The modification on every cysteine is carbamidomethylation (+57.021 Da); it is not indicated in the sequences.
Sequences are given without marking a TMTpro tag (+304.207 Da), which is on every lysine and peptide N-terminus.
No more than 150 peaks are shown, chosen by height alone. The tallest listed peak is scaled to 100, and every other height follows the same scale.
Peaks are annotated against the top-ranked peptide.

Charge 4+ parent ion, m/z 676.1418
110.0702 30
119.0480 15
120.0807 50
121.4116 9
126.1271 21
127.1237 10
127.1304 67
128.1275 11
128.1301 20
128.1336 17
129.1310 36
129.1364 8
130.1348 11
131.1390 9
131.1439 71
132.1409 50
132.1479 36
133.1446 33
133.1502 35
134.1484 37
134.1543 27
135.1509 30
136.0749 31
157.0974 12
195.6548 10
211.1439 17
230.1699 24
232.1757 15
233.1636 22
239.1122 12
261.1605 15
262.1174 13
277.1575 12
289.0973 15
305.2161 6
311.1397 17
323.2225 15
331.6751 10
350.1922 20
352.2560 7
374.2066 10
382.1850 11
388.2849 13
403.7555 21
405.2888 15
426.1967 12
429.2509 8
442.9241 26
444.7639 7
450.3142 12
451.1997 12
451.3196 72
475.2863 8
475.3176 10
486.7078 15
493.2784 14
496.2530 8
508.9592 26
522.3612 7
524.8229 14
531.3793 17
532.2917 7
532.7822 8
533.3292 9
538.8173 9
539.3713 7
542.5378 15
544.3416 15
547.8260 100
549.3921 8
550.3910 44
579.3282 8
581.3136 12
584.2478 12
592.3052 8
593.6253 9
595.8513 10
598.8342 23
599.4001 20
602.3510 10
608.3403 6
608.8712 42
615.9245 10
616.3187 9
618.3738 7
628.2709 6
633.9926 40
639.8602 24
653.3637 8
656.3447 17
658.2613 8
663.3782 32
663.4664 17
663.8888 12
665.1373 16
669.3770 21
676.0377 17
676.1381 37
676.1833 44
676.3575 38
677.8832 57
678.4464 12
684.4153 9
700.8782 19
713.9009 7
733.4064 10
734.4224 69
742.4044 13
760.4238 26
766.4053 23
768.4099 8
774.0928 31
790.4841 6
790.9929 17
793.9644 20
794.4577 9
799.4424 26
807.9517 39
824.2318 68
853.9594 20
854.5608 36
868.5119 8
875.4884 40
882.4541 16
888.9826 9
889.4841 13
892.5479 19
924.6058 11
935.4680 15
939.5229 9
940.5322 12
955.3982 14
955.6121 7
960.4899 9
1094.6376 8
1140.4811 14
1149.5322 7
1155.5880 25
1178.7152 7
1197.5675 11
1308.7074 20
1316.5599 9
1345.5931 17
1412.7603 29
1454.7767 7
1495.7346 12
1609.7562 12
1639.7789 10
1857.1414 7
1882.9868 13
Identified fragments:
y1 +K 451.3196
y2 +V 550.3910
y3 +I 663.4664
b4 1094.6376
b4 2+ 547.8260
b6 2+ +PY 677.8832
b7 2+ +L 734.4224
b8 2+ +F 807.9517
b9 2+ +Y 889.4841
b4-H2O 2+ 538.8173
b6-NH3 2+ 669.3770
b8-NH3 2+ 799.4424
prec 4+ 676.1381
int. PYL 374.2066
Imm-F 120.0807
Imm-Y 136.0749
whole tag 305.2161
tag reporter 126.1271
tag reporter 127.1237
tag reporter 127.1304
tag reporter 128.1275
tag reporter 128.1301
tag reporter 128.1336
tag reporter 129.1310
tag reporter 129.1364
tag reporter 130.1348
tag reporter 131.1390
tag reporter 131.1439
tag reporter 132.1409
tag reporter 132.1479
tag reporter 133.1446
tag reporter 133.1502
tag reporter 134.1484
tag reporter 134.1543
tag reporter 135.1509
ID: NENKPYLFYFNIVK (firm)
Mods: only the fixed ones
Molecular formula: C111[13C]21H200N22[15N]6O31
Monoisotopic mass: 2700.5461 Da
Precursor error: -3.0 ppm
Intensity explained: 39%
Species: Homo sapiens

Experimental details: The analysed material came from Homo sapiens. Conditions of this sample: run type: fraction series; material: spinal cord tissue; extract: high-pH reversed-phase peptide fraction; fraction: 49. Protease used: trypsin. Tandem mass spectra were obtained on Orbitrap Astral by means of HCD fragmentation.